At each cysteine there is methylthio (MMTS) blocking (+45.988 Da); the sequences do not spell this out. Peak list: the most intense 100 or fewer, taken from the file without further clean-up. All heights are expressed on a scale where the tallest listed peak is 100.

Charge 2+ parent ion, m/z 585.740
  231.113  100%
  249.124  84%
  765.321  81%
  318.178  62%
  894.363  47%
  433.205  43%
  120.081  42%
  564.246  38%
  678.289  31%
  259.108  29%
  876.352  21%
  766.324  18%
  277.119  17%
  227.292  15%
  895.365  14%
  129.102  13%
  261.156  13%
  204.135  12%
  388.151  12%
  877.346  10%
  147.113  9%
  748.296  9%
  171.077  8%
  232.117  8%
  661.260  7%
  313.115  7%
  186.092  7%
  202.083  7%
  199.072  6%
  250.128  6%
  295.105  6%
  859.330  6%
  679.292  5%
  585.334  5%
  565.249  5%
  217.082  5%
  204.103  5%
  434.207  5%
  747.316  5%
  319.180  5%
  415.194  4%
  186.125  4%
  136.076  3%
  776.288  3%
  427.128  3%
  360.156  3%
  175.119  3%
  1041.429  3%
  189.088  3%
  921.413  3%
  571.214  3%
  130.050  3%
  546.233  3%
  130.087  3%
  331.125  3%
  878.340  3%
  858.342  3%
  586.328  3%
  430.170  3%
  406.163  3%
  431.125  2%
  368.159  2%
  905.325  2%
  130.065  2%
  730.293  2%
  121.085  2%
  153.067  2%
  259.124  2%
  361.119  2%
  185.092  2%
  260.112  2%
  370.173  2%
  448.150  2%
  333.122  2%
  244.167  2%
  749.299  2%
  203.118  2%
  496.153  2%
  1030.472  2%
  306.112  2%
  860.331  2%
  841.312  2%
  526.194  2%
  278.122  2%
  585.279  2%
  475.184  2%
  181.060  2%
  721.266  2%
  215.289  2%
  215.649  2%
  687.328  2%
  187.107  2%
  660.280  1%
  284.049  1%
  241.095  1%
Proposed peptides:
1. EFESNMDGGGK	99%
Elemental formula: C47H71N13O20S
Calculated monoisotopic mass: 1169.4659 Da
Explained intensity: 74%
Cleavages seen: 10 of 10
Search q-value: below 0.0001
Measured neutral mass: 1169.465 Da
Annotated peaks: immonium F = 120.081 | immonium F isotope = 121.085 | y1-H2O = 129.102 | y1-NH3 = 130.087 | y1 = 147.113 | y2-H2O = 186.125 | y2-NH3 = 187.107 | int(ES-CO) = 189.088 | int(ES-H2O) = 199.072 | int(SN) = 202.083 | y2 = 204.135 | int(ES) = 217.082 | a2 = 249.124 | a2 isotope = 250.128 | b2-H2O = 259.108 | b2-H2O isotope = 260.112 | y3 = 261.156 | b2 = 277.119 | b2 isotope = 278.122 | int(ESN-H2O) = 313.115 | y4 = 318.178 | y4 isotope = 319.180 | int(ESN) = 331.125 | int(SNM) = 333.122 | int(NMD) = 361.119 | b3-H2O = 388.151 | b3 = 406.163 | y5-H2O = 415.194 | y5 = 433.205 | y5 isotope = 434.207 | int(SNMD) = 448.150 | b4-H2O = 475.184 | y6-H2O = 546.233 | y6 = 564.246 | y6 isotope = 565.249 | y7-H2O = 660.280 | y7-NH3 = 661.260 | y7 = 678.289 | y7 isotope = 679.292 | y8-H2O = 747.316 | y8-NH3 = 748.296 | y8-NH3 isotope = 749.299 | y8 = 765.321 | y8 isotope = 766.324 | y9-H2O = 876.352 | y9 = 894.363 | y9 isotope = 895.365 | y10 = 1041.429

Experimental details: Source species: Arabidopsis thaliana. Sample conditions: strain: Col-0; material: seedlings, 7-day-old; extract: streptavidin pull-down of biotinylated proteins, on-bead trypsin digest. Peptides were produced with trypsin as the protease. Run on Orbitrap Exploris 480, fragmented with HCD.